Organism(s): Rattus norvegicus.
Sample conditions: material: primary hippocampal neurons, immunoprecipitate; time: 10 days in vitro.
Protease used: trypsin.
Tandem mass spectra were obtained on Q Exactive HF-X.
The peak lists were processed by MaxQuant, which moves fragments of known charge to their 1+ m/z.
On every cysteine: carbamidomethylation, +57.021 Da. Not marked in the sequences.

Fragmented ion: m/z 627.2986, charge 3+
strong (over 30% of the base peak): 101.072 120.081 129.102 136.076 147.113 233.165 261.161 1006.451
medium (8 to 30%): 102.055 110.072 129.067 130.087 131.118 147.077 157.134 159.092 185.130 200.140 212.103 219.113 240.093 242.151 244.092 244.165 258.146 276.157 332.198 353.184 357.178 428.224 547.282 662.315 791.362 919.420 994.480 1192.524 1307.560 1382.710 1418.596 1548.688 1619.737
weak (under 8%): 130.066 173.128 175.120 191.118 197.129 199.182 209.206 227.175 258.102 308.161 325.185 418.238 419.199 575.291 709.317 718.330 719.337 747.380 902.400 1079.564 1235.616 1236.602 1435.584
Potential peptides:
1. IFALQDWSQEDERDK [0.99]
Elemental formula: C82H122N22O29; Theoretical neutral mass: 1878.8748 Da; Precursor mass error: -0.4 ppm; Explained intensity: 66%; Source protein: Succinate--CoA ligase [ADP-forming] subunit beta, mitochondrial (Sucla2, A0A8I6A1U8); Protein's organism: Rattus norvegicus
Fragment assignments:
  147.11 y1
  418.24 y3
  547.28 y4
  662.32 y5
  791.36 y6
  919.42 y7
  1006.45 y8
  1192.52 y9
  1307.56 y10
  1435.58 y11
  1548.69 y12
  1619.74 y13
  261.16 b2
  332.20 b3
  129.10 y1-H2O
  130.09 y1-NH3
  902.40 y7-NH3
  1418.60 y11-NH3
  233.17 a2
  157.13 internal AL-CO
  185.13 internal AL
  191.12 internal FA-CO
  219.11 internal FA
  242.15 internal LQ
  244.09 internal QD
  357.18 internal LQD
  101.07 Imm-Q
  102.06 Imm-E
  120.08 Imm-F
  159.09 Imm-W